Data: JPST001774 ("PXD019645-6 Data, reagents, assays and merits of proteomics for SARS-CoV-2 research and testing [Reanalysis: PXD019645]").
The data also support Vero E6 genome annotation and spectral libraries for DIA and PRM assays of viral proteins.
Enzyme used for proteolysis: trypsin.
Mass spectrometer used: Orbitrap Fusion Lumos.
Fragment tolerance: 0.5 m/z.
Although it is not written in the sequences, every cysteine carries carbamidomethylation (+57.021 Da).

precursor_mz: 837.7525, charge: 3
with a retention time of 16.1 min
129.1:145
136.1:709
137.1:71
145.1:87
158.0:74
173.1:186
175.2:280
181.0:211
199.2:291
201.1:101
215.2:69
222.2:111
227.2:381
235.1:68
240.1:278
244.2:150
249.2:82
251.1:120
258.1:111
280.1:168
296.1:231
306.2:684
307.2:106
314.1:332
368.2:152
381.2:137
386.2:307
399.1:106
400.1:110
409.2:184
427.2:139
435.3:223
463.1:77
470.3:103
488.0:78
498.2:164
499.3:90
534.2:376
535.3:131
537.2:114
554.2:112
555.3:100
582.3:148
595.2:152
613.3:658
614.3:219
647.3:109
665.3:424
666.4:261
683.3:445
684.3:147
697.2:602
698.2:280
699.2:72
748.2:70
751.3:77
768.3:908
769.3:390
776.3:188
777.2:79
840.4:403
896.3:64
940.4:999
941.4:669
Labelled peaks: immonium Y 136.1, y1-NH3 158.0, y1 175.2, b2-H2O 240.1, b2 258.1, y2 306.2, b3-H2O 368.2, b3 386.2, y3 435.3, y4 534.2, y4 isotope 535.3, b6-H2O 665.3, b6 683.3, b6 isotope 684.3, y5 697.2, y5 isotope 698.2, y6-NH3 751.3, y6 768.3, y6 isotope 769.3, y8 940.4, y8 isotope 941.4
Candidate sequences:
1. EKQPTVPESLADYITAAYVEMR: confident, 99%
Mods: none
Monoisotopic mass: 2510.2363 Da
Intensity explained: 55%
Backbone bonds with an ion: 10 of 21
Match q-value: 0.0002